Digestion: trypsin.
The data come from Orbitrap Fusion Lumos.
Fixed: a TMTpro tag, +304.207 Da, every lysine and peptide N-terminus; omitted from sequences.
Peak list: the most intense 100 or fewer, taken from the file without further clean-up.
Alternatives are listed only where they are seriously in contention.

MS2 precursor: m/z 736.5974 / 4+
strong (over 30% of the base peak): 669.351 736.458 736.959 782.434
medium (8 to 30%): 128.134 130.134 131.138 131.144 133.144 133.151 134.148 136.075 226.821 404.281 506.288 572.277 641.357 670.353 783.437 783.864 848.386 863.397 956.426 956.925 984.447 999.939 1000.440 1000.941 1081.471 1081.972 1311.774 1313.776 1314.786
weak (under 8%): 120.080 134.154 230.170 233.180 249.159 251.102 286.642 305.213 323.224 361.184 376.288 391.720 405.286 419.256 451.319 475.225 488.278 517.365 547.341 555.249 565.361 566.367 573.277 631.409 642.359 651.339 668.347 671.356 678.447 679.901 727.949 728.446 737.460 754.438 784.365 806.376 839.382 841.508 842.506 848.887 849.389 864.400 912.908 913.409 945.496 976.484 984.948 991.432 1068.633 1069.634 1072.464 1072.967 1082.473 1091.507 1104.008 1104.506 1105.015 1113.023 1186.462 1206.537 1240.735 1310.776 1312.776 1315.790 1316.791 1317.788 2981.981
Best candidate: GGSYIYSSEEGFRDDIGSFPNGER
Confidence: high
Calculated mass: 2942.3643 Da | Matched intensity: 63% | Precursor neutral mass: 2942.360 Da
Interpreted peaks: 120.080 (imm. F), 128.134 (reporter ion), 130.134 (reporter ion), 131.138 (reporter ion), 131.144 (reporter ion), 133.144 (reporter ion), 133.151 (reporter ion), 134.148 (reporter ion), 134.154 (reporter ion), 136.075 (imm. Y), 251.102 (int. SY), 286.642 (y5^2), 305.213 (whole tag), 361.184 (y3), 419.256 (b2), 475.225 (y4), 488.278 (b3-H2O), 506.288 (b3), 555.249 (y5-NH3), 572.277 (y5), 573.277 (y5+i), 641.357 (a4), 642.359 (a4+i), 651.339 (b4-H2O), 669.351 (b4), 670.353 (b4+i), 671.356 (b4+2i), 754.438 (a5), 782.434 (b5), 783.437 (b5+i), 783.864 (y14^2), 784.365 (y14^2+i), 806.376 (y7), 839.382 (y15-H2O^2), 848.386 (y15^2), 848.887 (y15^2+i), 849.389 (y15^2+2i), 863.397 (y8), 864.400 (y8+i), 912.908 (y16^2), 913.409 (y16^2+i), 945.496 (b6), 956.426 (y17^2), 956.925 (y17^2+i), 976.484 (y9), 984.447 (b15^2), 984.948 (b15^2+i), 991.432 (y18-NH3^2), 999.939 (y18^2), 1000.440 (y18^2+i), 1000.941 (y18^2+2i), 1072.464 (y19-H2O^2), 1072.967 (y19-H2O^2+i), 1081.471 (y19^2), 1081.972 (y19^2+i), 1082.473 (y19^2+2i), 1091.507 (y10), 1104.008 (b18-H2O^2), 1104.506 (b18-H2O^2+i), 1105.015 (b18-H2O^2+2i), 1113.023 (b18^2), 1206.537 (y11)
Apparently also in the isolation window: VINYLNK/2 at m/z 736.46, with 451.319 (y1), 517.365 (b2), 565.361 (y2), 631.409 (b3), 678.447 (y3), 841.508 (y4), 1068.633 (y6)